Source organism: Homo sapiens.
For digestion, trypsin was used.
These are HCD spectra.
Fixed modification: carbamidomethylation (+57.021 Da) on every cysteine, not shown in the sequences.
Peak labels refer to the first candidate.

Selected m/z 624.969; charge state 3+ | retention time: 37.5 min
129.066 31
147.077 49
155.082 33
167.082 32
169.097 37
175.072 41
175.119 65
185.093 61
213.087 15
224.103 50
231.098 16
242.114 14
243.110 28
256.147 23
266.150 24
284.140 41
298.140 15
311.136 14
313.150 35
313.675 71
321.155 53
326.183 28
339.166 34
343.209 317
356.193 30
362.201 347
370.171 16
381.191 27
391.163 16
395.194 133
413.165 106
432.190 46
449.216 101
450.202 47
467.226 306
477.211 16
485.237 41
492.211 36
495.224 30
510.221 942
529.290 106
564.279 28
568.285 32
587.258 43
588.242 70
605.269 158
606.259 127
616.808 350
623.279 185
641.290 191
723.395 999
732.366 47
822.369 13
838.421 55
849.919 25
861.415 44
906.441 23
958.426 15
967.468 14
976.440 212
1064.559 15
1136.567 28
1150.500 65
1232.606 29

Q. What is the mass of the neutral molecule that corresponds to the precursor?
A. 1871.885 Da, found by subtracting 1.00728 from the m/z and multiplying the difference by 3.

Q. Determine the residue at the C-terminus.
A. Arginine, R.

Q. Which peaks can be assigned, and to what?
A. y1 +R 175.119; y3 +PA 343.209; y4 +W 529.290; y5^2 +P 313.675; y6 +P 723.395; y6^2 362.201; y7 +D 838.421; y8 +E 967.468; y10^2 +PA 568.285; y11 +P 1232.606; y11^2 616.808; y16^2 849.919; b2 +SS 175.072; b7 641.290; b10 +PPA 906.441; b12 +ED 1150.500; y3-NH3 326.183; b4-H2O 311.136; b6-H2O 495.224; b7-H2O 623.279; a2 147.077; int PG 155.082; int SP-H2O 167.082; int PA 169.097; int SP 185.093; int DP 213.087; int SPG-H2O 224.103; int SPG 242.114; int PW-CO 256.147; int PPA 266.150; int PW 284.140; int PAE 298.140; int PSQ 313.150; int SPGP 339.166; int GPSQ 370.171; int PPW 381.191; int PPAE 395.194; int PAED 413.165; int PGPSQ 467.226; int PPAED 510.221; int PGPSQP 564.279

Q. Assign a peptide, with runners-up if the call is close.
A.
  SSPGPSQPPAEDPPWPAR	firm, 99%

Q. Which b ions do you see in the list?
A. b2, b7, b10 and b12.

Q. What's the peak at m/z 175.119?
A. At m/z 175.119 the ion is y1, which denotes the last residue (R), charge 1+.